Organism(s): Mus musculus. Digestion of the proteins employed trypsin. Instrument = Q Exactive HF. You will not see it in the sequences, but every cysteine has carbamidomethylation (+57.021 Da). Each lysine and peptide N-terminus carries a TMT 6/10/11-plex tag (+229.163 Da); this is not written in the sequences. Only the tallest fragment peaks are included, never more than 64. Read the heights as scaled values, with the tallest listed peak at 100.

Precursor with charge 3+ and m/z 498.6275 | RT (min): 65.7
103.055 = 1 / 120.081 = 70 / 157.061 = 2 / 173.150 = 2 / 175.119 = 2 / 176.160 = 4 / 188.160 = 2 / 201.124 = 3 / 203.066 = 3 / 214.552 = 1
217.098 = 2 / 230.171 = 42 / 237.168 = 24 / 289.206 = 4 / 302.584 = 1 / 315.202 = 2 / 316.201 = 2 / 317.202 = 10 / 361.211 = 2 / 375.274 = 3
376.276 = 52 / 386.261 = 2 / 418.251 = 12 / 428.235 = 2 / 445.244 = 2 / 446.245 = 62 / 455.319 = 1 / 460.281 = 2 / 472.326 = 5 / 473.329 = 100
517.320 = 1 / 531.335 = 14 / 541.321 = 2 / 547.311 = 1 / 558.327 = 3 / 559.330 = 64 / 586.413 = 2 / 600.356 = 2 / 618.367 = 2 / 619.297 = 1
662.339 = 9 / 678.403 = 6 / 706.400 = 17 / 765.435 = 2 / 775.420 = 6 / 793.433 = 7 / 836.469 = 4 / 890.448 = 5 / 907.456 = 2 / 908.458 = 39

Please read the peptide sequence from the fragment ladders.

Precursor neutral mass is 1492.861 Da (m/z 498.6275, charge state 3+).

From the C-terminus, the y series, with water plus one proton (19.018) as its origin:
y1 376.276: +357.258 = K(+229.16)
y2 473.329: +97.053 = P
y3 586.413: +113.084 = L/I
Gap between the last y ion and the whole peptide (MH+): 907.45 = a stretch of undetermined residues

For the b series, read from the N-terminus and start from a proton (1.007):
b1 317.202: +316.195 = S with the terminal +229.16
b2 446.245: +129.043 = E
b3 559.330: +113.085 = L/I
b4 706.400: +147.070 = F
b5 793.433: +87.033 = S
b6 908.458: +115.025 = D
From the final b ion to the whole peptide (MH+ minus water): 567.40 = a stretch of undetermined residues

Matched to SELFSDLPK, 1492.854 Da calc. Note that the steps do not separate L from I.

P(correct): 99%
Fragment assignments: 473.329: y(2), 120.081: imm. F, 559.330: b(3), 446.245: b(2), 376.276: y(1), 230.171: intact tag, 908.458: b(6), 237.168: y(2)++, 706.400: b(4), 531.335: a(3), 418.251: a(2), 317.202: b(1), 793.433: b(5), 678.403: a(4), 775.420: b(5)-H2O, 890.448: b(6)-H2O, 289.206: a(1), 203.066: int(SD), 586.413: y(3), 765.435: a(5), 428.235: b(2)-H2O, 541.321: b(3)-H2O, 455.319: y(2)-H2O